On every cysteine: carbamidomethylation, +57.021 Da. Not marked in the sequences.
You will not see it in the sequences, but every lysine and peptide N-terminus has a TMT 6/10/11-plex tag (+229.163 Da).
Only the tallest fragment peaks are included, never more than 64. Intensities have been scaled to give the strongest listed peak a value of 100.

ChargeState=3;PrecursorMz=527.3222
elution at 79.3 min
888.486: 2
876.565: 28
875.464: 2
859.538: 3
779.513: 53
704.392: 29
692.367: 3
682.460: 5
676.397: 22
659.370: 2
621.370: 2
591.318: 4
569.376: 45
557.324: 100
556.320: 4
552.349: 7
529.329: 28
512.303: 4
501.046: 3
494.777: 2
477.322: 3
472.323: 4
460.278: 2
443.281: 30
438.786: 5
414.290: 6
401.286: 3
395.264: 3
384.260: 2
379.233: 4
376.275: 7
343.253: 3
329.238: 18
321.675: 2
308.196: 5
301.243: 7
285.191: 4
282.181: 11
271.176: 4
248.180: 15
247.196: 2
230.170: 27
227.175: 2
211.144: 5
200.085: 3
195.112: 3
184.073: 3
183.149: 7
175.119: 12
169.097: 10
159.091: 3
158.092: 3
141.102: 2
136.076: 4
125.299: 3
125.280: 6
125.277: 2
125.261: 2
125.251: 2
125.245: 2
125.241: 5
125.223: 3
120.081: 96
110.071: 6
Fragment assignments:
120.081	imm(F)
141.102	internal PA-CO
158.092	y1-NH3
169.097	internal PA
175.119	y1
183.149	internal PL-CO
195.112	internal PP
211.144	internal PL
227.175	internal IL
230.170	whole tag
271.176	y2-NH3
282.181	internal LPA
285.191	y5^2
301.243	a1
308.196	internal PPL
329.238	b1
379.233	internal PLPA
384.260	y3-NH3
395.264	internal LPAI
401.286	y3
438.786	y8^2
443.281	b2
472.323	y4
529.329	a3
552.349	y5-NH3
557.324	b3
569.376	y5
676.397	a4
682.460	y6
704.392	b4
779.513	y7
859.538	y8-NH3
876.565	y8
Peptide call: VNNFPPLPAILR
Estimated confidence: confident, 99%
Other possibilities: none in contention
Theoretical neutral mass: 1578.9449 Da; Precursor error: -0.1 ppm; Bonds covered: 10 of 11; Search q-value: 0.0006; Measured neutral mass: 1578.945 Da; Order taken from the database: none

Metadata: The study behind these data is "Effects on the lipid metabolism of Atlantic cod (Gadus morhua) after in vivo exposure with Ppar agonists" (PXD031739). The origin of the sample is Gadus morhua. Liver lysed in urea, trypsin digested, TMT 10-plex labelled, high-pH reversed-phase fractionated into 8 fractions, 2-hour nano-LC gradient, Q Exactive HF. Sample conditions: material: liver. Protease: trypsin. Peptides were fragmented with HCD.